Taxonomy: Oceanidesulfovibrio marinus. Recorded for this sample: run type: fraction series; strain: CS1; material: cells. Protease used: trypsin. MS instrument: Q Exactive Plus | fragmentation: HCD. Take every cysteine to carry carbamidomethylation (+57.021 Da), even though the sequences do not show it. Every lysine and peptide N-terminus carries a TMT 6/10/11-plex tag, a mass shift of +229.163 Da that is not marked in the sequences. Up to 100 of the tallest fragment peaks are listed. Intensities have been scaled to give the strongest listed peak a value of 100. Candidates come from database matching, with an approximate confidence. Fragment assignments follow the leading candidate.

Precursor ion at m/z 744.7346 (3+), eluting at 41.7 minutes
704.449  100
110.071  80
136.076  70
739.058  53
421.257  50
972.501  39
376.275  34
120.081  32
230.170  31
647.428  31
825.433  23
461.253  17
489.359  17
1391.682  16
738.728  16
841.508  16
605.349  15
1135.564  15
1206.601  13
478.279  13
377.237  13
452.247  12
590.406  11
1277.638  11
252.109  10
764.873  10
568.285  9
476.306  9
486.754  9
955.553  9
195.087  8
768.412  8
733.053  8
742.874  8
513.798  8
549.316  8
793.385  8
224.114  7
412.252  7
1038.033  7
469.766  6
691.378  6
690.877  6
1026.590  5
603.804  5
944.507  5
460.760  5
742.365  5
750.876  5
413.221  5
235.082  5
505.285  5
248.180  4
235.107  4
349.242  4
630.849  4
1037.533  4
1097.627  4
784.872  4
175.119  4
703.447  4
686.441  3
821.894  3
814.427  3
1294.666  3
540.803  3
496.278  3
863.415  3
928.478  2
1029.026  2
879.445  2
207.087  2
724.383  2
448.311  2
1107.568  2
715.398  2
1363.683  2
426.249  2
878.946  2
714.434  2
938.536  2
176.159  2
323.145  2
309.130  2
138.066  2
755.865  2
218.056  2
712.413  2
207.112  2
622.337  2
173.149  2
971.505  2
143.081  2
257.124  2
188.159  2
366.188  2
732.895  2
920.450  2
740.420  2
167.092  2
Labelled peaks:
y1 +K: 376.275
y2 +L: 489.359
y3 +T: 590.406
y4 +G: 647.428
y5 +G: 704.449
y6 +H: 841.508
y6++: 421.257
y7 +N: 955.553
y7++: 478.279
y8 +A: 1026.590
y8++: 513.798
y9 +A: 1097.627
y9++: 549.316
y10++ +Y: 630.849
y12++ +GF: 732.895
y13++ +Y: 814.427
y14++ +E: 878.946
y15++ +V: 928.478
b1 +F: 377.237
b2 +V: 476.306
b3 +E: 605.349
b4 +Y: 768.412
b5 +G: 825.433
b6 +F: 972.501
b7 +Y: 1135.564
b8 +A: 1206.601
b9 +A: 1277.638
b10 +N: 1391.682
b11++ +H: 764.873
b12++ +G: 793.385
b13++ +G: 821.894
y5-H2O: 686.441
y6-H2O++: 412.252
y7-NH3++: 469.766
y8-NH3++: 505.285
y9-NH3++: 540.803
y10-NH3++: 622.337
y12-NH3++: 724.383
b11-H2O++: 755.865
b12-NH3++: 784.872
b14-H2O++: 863.415
b15-NH3++: 920.450
a1: 349.242
a2: 448.311
a4: 740.420
a6: 944.507
a7: 1107.568
a10: 1363.683
parent-H2O+++: 738.728
parent-NH3+++: 739.058
internal AA: 143.081
internal HG-CO: 167.092
internal HG: 195.087
internal YA-CO: 207.112
internal NH-CO: 224.114
internal YA: 235.107
internal NH: 252.109
internal AAN: 257.124
internal NHG: 309.130
internal ANH: 323.145
immonium H: 110.071
immonium F: 120.081
immonium Y: 136.076
intact tag: 230.170
y14++ 13C: 879.445
ID: FVEYGFYAANHGGTLK
Posterior probability: 99%
Mods: only the fixed ones
Chemical formula: C100[13C]8H156N22[15N]2O27
Error: +1.7 ppm
Measured neutral mass: 2231.182 Da
Termini: one end was not made by the enzyme
Residues the ladder does not order: none